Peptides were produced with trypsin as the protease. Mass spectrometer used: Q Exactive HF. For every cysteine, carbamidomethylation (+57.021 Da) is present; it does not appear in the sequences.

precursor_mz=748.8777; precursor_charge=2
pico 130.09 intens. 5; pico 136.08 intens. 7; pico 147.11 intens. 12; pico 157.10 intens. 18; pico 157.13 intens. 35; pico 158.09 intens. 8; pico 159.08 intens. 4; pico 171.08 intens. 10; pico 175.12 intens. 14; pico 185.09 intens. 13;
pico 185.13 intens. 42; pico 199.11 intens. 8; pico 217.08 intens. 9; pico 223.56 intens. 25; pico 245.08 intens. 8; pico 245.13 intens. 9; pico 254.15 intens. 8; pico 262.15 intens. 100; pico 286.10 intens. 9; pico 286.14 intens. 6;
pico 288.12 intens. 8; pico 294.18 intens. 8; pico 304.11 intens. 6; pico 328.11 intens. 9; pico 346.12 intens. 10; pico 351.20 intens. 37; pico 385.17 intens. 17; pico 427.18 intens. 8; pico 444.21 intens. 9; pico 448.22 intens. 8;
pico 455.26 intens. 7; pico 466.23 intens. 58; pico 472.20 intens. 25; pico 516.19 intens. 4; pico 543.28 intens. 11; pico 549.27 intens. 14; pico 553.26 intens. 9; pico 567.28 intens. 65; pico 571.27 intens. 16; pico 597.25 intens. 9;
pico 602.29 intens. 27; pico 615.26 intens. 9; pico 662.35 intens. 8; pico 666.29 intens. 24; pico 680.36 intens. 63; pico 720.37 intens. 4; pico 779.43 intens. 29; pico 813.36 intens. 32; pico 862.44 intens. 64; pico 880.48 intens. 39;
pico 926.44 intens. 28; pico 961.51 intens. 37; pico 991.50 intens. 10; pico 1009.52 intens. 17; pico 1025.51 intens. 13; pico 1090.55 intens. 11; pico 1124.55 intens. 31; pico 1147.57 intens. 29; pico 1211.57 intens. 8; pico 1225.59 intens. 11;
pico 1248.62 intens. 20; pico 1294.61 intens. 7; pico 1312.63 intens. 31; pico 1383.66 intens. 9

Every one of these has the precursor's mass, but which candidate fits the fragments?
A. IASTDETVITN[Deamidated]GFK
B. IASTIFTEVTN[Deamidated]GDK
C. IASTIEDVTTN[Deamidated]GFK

Answer: A (IASTDETVITN[Deamidated]GFK). Matched b and y fragment ions: 14 for A, 6 for B and 10 for C.

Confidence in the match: 99%
Fragment ions:
| m/z | ion |
|---|---|
| 130.09 | y1-NH3 |
| 147.11 | y1 |
| 157.13 | a2 |
| 159.08 | int. AS |
| 185.13 | b2 |
| 217.08 | int. TD |
| 245.08 | int. DE |
| 254.15 | b3-H2O |
| 286.10 | int. STD-H2O |
| 294.18 | y2 |
| 304.11 | int. STD |
| 328.11 | int. TDE-H2O |
| 346.12 | int. TDE |
| 351.20 | y3 |
| 448.22 | y4-H2O |
| 466.23 | y4 |
| 549.27 | y5-H2O |
| 567.28 | y5 |
| 662.35 | y6-H2O |
| 680.36 | y6 |
| 779.43 | y7 |
| 880.48 | y8 |
| 991.50 | y9-H2O |
| 1009.52 | y9 |
| 1124.55 | y10 |
| 1225.59 | y11 |
| 1294.61 | y12-H2O |
| 1312.63 | y12 |
| 1383.66 | y13 |